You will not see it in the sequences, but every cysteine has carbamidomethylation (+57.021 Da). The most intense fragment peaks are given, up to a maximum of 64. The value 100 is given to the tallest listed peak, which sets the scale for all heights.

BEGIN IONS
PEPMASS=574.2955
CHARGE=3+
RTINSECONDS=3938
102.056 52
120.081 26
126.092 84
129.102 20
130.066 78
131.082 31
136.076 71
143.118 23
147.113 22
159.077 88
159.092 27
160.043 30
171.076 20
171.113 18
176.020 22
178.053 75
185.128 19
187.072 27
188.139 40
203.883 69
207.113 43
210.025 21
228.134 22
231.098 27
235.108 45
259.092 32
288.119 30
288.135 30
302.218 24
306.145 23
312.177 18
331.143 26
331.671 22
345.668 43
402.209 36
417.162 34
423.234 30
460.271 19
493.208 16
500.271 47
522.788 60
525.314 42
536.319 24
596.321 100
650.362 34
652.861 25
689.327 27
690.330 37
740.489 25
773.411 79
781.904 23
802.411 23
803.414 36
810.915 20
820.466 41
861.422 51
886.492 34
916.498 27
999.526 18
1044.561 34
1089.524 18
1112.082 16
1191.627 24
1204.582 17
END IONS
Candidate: TGEEIFGTIGMRPNAK
Chance of being right: 99%
Calculated monoisotopic mass: 1719.8614 Da
Precursor error: +1.9 ppm
Explained intensity: 33%
Cleavages seen: 8 of 15
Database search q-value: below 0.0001
Taxon: Homo sapiens
Measured neutral mass: 1719.865 Da
Order not shown by the fragments: T1-G2, G7-T8, G10-A15
Marked peaks:
y1 147.113
y7 773.411
y8 886.492
y10 1044.561
y10^2 522.788
y11 1191.627
y11^2 596.321
y12^2 652.861
y14^2 781.904
b2 159.077
b3 288.119
b4 417.162
y1-H2O 129.102
a2 131.082
int FGT-H2O 288.135
int FGT 306.145
imm(E) 102.056
imm(F) 120.081

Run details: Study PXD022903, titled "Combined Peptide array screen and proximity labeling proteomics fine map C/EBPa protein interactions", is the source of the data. The sample material stems from Homo sapiens. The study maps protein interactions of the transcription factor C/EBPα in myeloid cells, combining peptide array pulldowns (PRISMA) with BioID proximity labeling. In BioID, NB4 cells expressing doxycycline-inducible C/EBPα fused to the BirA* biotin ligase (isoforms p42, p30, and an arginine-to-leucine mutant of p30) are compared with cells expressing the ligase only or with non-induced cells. Experimental condition: strain: NB4; material: cells; extract: neutravidin pulldown of biotinylated proteins; method: BioID, label-free DDA, Q Exactive HF-X. Proteolytic enzyme: trypsin. The fragmentation method was HCD.